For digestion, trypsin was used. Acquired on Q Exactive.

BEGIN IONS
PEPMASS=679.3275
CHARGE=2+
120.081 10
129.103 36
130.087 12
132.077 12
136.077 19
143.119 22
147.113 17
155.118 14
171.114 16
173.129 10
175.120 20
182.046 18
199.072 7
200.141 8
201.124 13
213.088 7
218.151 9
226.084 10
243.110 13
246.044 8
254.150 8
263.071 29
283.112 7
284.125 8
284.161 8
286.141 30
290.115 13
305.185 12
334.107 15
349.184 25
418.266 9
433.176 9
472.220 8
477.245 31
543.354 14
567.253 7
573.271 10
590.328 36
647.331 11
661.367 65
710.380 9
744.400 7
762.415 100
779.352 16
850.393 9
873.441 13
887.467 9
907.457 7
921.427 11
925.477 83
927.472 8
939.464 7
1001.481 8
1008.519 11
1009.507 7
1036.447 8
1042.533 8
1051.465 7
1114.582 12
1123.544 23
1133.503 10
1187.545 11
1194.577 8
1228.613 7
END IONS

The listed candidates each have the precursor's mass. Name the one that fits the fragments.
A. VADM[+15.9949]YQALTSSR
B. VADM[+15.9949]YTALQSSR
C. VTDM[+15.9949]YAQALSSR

B (VADM[+15.9949]YTALQSSR).

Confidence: 99%
Labelled peaks:
* 136.077 = immonium Y
* 143.119 = a2
* 171.114 = b2
* 175.120 = y1
* 263.071 = internal-DM[+15.9949]
* 286.141 = b3
* 334.107 = internal-ADM[+15.9949]
* 349.184 = y3
* 433.176 = b4
* 477.245 = y4
* 590.328 = y5
* 647.331 = p-CH4SO++
* 661.367 = y6
* 744.400 = y7-H2O
* 762.415 = y7
* 925.477 = y8
* 1008.519 = y9-CH4SO
* 1123.544 = y10-CH4SO
* 1187.545 = y10
* 1194.577 = y11-CH4SO